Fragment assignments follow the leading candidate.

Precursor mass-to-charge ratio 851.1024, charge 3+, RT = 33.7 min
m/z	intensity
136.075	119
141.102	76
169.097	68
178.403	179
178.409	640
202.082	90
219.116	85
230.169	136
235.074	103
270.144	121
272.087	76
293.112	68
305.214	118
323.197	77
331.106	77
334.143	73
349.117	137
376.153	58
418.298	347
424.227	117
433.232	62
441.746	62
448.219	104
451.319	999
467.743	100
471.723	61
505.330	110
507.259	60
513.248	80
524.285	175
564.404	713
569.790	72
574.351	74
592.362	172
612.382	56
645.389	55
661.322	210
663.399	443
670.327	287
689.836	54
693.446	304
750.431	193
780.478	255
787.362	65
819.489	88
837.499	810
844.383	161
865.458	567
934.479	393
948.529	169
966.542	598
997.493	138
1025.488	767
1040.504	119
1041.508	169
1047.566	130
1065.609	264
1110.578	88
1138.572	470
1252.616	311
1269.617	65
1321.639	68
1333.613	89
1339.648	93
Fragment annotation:
y1 +K[+304.2071] 451.319
y2 +L 564.404
y3 +E 693.446
y4 +S 780.478
y5 +G 837.499
y6 +E 966.542
y7 +V 1065.609
b1 +[+304.2071]-I 418.298
b2 +S 505.330
b3 +S 592.362
b4 +A 663.399
b5 +S 750.431
b6 +D 865.458
b7 +C[+57.0215] 1025.488
b8 +I 1138.572
b9 +N 1252.616
b10 +S 1339.648
y5-H2O 819.489
y6-H2O 948.529
b3-H2O 574.351
b4-H2O 645.389
b10-H2O 1321.639
a7 997.493
a8 1110.578
int. NS 202.082
int. SM[+15.9949] 235.074
int. NSM[+15.9949]-H2O 331.106
int. SM[+15.9949]V 334.143
int. NSM[+15.9949] 349.117
int. M[+15.9949]VE 376.153
tag ion 305.214
Proposed peptide: [+304.2071]-ISSASDC[+57.0215]INSM[+15.9949]VEGSELK[+304.2071]
Posterior probability: 99%
Runners-up: n/a
PTMs: a TMTpro tag on the N-terminus, carbamidomethylation on C7, oxidation on M11 and a TMTpro tag on K18
Theoretical neutral mass: 2550.2803 Da
Error: +2.0 ppm
Cleavages seen: 17 of 17
Protein match: Inactive phospholipase C-like protein 2 (PLCL2, Q9UPR0)
Residues: 133-150
Organism: Homo sapiens
Precursor neutral mass: 2550.285 Da
Order taken from the database: none

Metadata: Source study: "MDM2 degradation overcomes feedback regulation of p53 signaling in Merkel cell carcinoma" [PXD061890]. Derived from Homo sapiens. The sample was digested using trypsin. MS2 spectra: HCD, acquired on Orbitrap Fusion Lumos.